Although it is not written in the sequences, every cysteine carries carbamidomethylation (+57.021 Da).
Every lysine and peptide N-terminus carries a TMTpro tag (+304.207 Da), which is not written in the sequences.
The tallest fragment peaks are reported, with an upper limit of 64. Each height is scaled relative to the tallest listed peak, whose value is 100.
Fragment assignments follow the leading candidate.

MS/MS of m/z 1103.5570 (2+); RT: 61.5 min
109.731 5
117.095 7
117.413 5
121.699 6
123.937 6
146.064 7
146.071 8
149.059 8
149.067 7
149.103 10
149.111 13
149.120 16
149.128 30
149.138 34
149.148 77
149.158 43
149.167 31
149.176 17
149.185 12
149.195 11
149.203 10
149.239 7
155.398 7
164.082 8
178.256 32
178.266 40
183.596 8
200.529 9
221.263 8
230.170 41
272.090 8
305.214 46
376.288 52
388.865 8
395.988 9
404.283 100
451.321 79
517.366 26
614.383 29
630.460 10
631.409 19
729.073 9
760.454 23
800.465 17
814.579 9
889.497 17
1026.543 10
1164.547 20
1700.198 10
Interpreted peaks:
451.321 y1 +K
614.383 y2 +Y
800.465 y3 +W
404.283 b1 +V
517.366 b2 +L
631.409 b3 +N
760.454 b4 +E
889.497 b5 +E
1164.547 b7 +CD
376.288 a1
305.214 whole tag
Proposed peptide: VLNEECDQNWYK
Posterior probability: 99%
PTMs: only the fixed ones
Chemical formula: C85[13C]14H150N20[15N]4O30S
Share of listed intensity explained: 42%
Cleavages seen: 9 of 11
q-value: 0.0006
Neutral mass: 2205.099 Da
Order not shown by the fragments: C6-D7, Q8-N9

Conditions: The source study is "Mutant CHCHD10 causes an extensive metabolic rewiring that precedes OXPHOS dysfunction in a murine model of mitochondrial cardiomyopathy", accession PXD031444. The analysed material came from Mus musculus. The peptides result from digestion with trypsin. Instrument used: Orbitrap Fusion Lumos. Fragmentation used: HCD.